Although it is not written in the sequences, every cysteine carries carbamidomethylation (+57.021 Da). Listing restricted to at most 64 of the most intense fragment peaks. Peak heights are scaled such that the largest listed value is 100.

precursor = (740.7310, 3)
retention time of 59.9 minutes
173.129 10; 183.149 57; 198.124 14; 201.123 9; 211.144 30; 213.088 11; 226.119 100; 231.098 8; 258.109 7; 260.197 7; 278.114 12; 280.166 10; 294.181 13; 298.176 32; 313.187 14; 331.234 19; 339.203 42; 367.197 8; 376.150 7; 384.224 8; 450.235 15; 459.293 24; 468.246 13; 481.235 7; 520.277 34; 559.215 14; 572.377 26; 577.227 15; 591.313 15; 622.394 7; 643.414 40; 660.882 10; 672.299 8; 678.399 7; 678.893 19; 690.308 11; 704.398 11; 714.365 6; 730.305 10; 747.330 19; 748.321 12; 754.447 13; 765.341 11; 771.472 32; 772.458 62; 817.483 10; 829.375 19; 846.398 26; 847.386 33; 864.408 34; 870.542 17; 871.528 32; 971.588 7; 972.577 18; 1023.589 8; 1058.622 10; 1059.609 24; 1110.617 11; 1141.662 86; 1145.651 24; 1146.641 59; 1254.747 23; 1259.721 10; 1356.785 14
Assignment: ETYNSLGVPISSTVQ(+0.98)AIQAIK
Est. probability: 95%
Alternative assignments: n/a
Theoretical neutral mass: 2219.1685 Da | Precursor mass error: +1.2 ppm | Explained intensity: 55% | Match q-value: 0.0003 | From protein: Allophycocyanin beta chain (apcB, Q01952)
Peak assignments:
173.129	SL-CO internal
183.149	PI-CO internal
201.123	SL internal
211.144	PI internal
213.088	b2-H2O+
231.098	b2+
260.197	y2+
278.114	YN internal
280.166	PIS-H2O internal
298.176	PIS internal
313.187	AIQ internal
331.234	y3+
376.150	b3-H2O+
384.224	AIQA internal
459.293	y4+
572.377	y5+
577.227	b5-H2O+
643.414	y6+
678.893	y13++
690.308	b6-H2O+
747.330	b7-H2O+
748.321	b7-NH3+
765.341	b7+
772.458	y7+
846.398	b8-H2O+
847.386	b8-NH3+
864.408	b8+
871.528	y8+
972.577	y9+
1059.609	y10+
1146.641	y11+
1259.721	y12+
1356.785	y13+

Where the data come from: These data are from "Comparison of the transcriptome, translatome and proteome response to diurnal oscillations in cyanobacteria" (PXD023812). Taxon: Synechocystis sp. PCC 6803 substr. GT-I. Conditions of this sample: strain: PCC 6803 substrain GT-I; material: cells; medium: BG-11; setting: turbidostat photobioreactor, artificial day-night light regime, 7% CO2. The protease used was trypsin. Instrument used: Q Exactive HF. Fragmentation used: HCD.